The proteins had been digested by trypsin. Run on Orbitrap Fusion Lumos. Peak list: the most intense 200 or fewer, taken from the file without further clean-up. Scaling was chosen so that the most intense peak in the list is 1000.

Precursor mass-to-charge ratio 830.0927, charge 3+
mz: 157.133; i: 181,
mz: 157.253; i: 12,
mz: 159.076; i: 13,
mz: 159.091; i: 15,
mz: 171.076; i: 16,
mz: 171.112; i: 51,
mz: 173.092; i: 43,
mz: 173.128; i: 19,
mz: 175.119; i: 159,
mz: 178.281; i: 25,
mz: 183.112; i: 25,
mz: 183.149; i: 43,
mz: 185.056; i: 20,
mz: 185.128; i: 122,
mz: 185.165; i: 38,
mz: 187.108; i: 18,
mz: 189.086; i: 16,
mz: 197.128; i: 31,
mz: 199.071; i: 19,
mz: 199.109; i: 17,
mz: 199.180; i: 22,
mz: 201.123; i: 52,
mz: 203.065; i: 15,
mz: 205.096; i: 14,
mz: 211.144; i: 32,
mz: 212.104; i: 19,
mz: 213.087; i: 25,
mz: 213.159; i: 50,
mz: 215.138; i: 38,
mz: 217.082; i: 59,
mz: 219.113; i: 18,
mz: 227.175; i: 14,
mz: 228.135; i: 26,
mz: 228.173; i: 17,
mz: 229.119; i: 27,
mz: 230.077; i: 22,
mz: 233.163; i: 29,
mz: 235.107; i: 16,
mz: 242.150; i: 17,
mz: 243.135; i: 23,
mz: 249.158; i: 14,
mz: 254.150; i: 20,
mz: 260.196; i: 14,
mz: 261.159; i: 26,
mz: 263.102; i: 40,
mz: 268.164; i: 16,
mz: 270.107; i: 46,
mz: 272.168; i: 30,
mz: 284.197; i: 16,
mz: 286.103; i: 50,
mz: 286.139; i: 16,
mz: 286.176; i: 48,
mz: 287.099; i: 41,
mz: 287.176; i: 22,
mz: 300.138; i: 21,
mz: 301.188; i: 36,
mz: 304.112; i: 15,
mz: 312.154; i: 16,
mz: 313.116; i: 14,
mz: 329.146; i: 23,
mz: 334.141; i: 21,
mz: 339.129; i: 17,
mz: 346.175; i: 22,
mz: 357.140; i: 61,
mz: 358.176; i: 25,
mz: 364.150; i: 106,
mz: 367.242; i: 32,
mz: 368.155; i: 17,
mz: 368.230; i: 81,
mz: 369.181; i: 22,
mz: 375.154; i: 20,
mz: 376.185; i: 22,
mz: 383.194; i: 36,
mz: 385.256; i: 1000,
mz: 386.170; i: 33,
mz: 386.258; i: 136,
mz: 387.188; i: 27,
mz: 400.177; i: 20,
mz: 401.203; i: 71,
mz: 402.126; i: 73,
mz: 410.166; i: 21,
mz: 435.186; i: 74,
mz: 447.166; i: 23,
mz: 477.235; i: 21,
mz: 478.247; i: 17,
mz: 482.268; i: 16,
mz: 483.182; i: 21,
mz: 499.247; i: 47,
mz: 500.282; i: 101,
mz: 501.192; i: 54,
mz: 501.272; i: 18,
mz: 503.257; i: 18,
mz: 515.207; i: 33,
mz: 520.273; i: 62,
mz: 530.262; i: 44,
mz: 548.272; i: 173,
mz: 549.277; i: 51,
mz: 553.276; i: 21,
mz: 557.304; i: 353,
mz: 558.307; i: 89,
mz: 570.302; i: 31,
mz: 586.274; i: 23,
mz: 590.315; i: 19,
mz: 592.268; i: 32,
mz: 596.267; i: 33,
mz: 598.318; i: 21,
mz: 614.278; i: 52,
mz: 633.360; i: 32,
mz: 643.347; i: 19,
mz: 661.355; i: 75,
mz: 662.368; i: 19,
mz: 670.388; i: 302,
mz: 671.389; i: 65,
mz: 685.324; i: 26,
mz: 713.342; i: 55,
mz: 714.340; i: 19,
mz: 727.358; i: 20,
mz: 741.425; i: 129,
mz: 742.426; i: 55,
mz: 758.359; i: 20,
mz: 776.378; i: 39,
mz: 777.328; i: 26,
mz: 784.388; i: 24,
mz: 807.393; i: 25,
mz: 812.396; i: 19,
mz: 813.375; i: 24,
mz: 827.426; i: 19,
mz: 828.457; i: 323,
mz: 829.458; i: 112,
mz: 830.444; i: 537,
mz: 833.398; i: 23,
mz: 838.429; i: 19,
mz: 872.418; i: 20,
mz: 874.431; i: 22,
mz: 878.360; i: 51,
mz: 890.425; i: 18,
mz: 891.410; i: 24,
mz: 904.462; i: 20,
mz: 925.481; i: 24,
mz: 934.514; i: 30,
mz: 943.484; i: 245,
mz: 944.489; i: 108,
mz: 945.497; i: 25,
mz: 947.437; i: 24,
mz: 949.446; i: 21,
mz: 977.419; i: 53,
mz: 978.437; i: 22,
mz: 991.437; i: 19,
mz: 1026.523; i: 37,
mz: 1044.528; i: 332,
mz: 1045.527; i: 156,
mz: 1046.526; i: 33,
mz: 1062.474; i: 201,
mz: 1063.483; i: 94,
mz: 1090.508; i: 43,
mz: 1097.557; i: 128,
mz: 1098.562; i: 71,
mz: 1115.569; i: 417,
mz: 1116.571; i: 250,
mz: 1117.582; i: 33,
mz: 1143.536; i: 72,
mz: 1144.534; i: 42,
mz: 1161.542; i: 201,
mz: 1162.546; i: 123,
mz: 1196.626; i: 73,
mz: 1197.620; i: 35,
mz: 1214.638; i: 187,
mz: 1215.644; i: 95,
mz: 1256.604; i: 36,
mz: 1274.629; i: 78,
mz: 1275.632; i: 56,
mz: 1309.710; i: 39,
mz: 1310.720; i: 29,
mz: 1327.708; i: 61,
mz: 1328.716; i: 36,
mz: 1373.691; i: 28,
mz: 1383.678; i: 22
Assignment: AITDFIDGGGN(deam)VLVATN(deam)SAIGDPIR (95%)
Modified residues: deamidation on N11 and deamidation on N17 | Elemental formula: C108H174N28O39 | Theoretical neutral mass: 2487.2493 Da | Mass error: +2.8 ppm | Explained intensity: 76% | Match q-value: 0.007 | Precursor neutral mass: 2487.256 Da
Matched peaks:
m/z 175.119: y1
m/z 385.256: y3
m/z 500.282: y4
m/z 557.304: y5
m/z 670.388: y6
m/z 741.425: y7
m/z 828.457: y8
m/z 943.484: y9
m/z 1044.528: y10
m/z 1115.569: y11
m/z 1214.638: y12
m/z 185.128: b2
m/z 286.176: b3
m/z 401.203: b4
m/z 548.272: b5
m/z 661.355: b6
m/z 776.378: b7
m/z 833.398: b8
m/z 890.425: b9
m/z 947.437: b10
m/z 1062.474: b11
m/z 1161.542: b12
m/z 1274.629: b13
m/z 1373.691: b14
m/z 368.230: y3-NH3
m/z 482.268: y4-H2O
m/z 925.481: y9-H2O
m/z 1026.523: y10-H2O
m/z 1097.557: y11-H2O
m/z 1196.626: y12-H2O
m/z 1309.710: y13-H2O
m/z 268.164: b3-H2O
m/z 383.194: b4-H2O
m/z 530.262: b5-H2O
m/z 643.347: b6-H2O
m/z 872.418: b9-H2O
m/z 1143.536: b12-H2O
m/z 1256.604: b13-H2O
m/z 157.133: a2
m/z 520.273: a5
m/z 633.360: a6
m/z 159.076: int(SA)
m/z 171.112: int(VA)
m/z 173.092: int(AT)
m/z 183.149: int(PI-CO)
m/z 185.056: int(N(deam)S-H2O)
m/z 185.165: int(VL-CO)
m/z 189.086: int(TD-CO)
m/z 197.128: int(IT-H2O)
m/z 199.071: int(TD-H2O)
m/z 201.123: int(ID-CO)
m/z 203.065: int(N(deam)S)
m/z 211.144: int(PI)
m/z 213.087: int(DP)
m/z 213.159: int(VL)
m/z 215.138: int(IT)
m/z 217.082: int(TD)
m/z 229.119: int(ID)
m/z 230.077: int(DGG)
m/z 233.163: int(FI-CO)
m/z 235.107: int(DF-CO)
m/z 242.150: int(AIG)
m/z 261.159: int(FI)
m/z 263.102: int(DF)
m/z 270.107: int(GDP)
m/z 284.197: int(LVA)
m/z 286.103: int(TN(deam)S-H2O)
m/z 286.139: int(IDG)
m/z 287.099: int(DGGG)
m/z 304.112: int(TN(deam)S)
m/z 329.146: int(GGN(deam)V)
m/z 364.150: int(TDF)
m/z 375.154: int(ATN(deam)S)
m/z 376.185: int(DFI)
m/z 387.188: int(VATN(deam))
m/z 477.235: int(ITDF)
m/z 386.258: y3 13C
m/z 549.277: b5 13C
m/z 558.307: y5 13C
m/z 671.389: y6 13C
m/z 742.426: y7 13C
m/z 829.458: y8 13C
m/z 944.489: y9 13C
m/z 945.497: y9 13C2
m/z 1045.527: y10 13C
m/z 1046.526: y10 13C2
m/z 1063.483: b11 13C
m/z 1098.562: y11-H2O 13C
m/z 1116.571: y11 13C
m/z 1117.582: y11 13C2
m/z 1144.534: b12-H2O 13C
m/z 1162.546: b12 13C
m/z 1197.620: y12-H2O 13C
m/z 1215.644: y12 13C
m/z 1275.632: b13 13C
m/z 1310.720: y13-H2O 13C